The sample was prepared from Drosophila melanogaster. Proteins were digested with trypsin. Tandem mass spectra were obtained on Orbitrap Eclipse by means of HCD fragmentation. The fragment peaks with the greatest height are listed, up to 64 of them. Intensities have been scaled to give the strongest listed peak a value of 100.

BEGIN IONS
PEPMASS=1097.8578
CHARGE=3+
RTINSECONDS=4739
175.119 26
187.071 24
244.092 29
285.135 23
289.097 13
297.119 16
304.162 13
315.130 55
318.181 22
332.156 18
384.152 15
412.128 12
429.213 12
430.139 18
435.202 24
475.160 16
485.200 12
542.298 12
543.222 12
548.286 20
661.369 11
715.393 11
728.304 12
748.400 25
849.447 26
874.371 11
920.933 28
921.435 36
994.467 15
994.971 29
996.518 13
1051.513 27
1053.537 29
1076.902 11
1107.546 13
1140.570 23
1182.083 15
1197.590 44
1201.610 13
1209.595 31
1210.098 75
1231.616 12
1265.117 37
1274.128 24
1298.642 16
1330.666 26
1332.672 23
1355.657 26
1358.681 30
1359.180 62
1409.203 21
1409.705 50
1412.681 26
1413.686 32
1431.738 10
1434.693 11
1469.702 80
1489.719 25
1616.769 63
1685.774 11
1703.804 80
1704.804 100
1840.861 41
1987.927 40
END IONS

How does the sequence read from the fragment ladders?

At charge 3+, a precursor m/z of 1097.8578 gives a neutral mass of 3290.552 Da.

From a start of water plus a proton (19.018), the y ions read from the C-terminal end:
y1 175.119: +156.101 = R
y2 304.162: +129.043 = E
y3 435.202: +131.040 = M
y4 548.286: +113.084 = L/I
y5 661.369: +113.083 = L/I
y6 748.400: +87.031 = S
y7 849.447: +101.047 = T
y8 996.518: +147.071 = F
y9 1053.537: +57.019 = G
y10 1140.570: +87.033 = S
y11 1197.590: +57.020 = G
y12 1298.642: +101.052 = T
y13 1355.657: +57.015 = G
y14 1412.681: +57.024 = G
y15 1469.702: +57.021 = G
y16 1616.769: +147.067 = F
y17 1703.804: +87.035 = S
y18 1840.861: +137.057 = H
y19 1987.927: +147.066 = F
From the final y ion to the full peptide (MH+): 1303.63 = a gap that this step does not resolve

Reading the b ions from the N-terminus, with a proton (1.007) as the start:
b? 187.071: +186.064 = possibly W, or A + D, or E + G
b? 315.130: +128.059 = Q
b? 475.160: +160.030 = C(+57.02)
b? 874.371: +399.211 = a gap that this step does not resolve

b 874.371 plus y 1987.927 differs from the neutral mass plus two protons by 430.27 = a gap that this step does not resolve

What the steps support is {186.064}QC(+57.02){399.211}{430.27}FHSFGGGTGSGFTSLLMER; they leave the rest open. L = Leu or Ile.

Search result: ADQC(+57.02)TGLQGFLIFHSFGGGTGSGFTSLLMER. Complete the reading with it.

The gap of 186.064 is AD, calculated 186.064.
The gap of 399.211 is TGLQ, calculated 399.212.
The gap of 430.27 is GFLI, calculated 430.258.
The peptide's calculated mass is 3290.549 Da.

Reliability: 99%
Annotation: 175.119 = y1, 304.162 = y2, 435.202 = y3, 548.286 = y4, 661.369 = y5, 748.400 = y6, 849.447 = y7, 996.518 = y8, 1053.537 = y9, 1140.570 = y10, 1197.590 = y11, 1298.642 = y12, 1355.657 = y13, 1412.681 = y14, 1469.702 = y15, 1616.769 = y16, 1703.804 = y17, 1840.861 = y18, 920.933 = y18 2+, 1987.927 = y19, 994.467 = y19 2+, 1107.546 = y21 2+, 1209.595 = y23 2+, 1358.681 = y26 2+, 1409.203 = y27 2+, 187.071 = b2, 315.130 = b3, 475.160 = b4, 874.371 = b8, 1265.117 = y24-NH3 2+, 297.119 = b3-H2O, 728.304 = b7-H2O, 244.092 = DQ internal, 285.135 = FH internal, 289.097 = QC(+57.02) internal, 318.181 = GFL internal, 921.435 = y18 2+ M+1, 994.971 = y19 2+ M+1, 1210.098 = y23 2+ M+1, 1359.180 = y26 2+ M+1, 1409.705 = y27 2+ M+1, 1413.686 = y14 M+1, 1704.804 = y17 M+1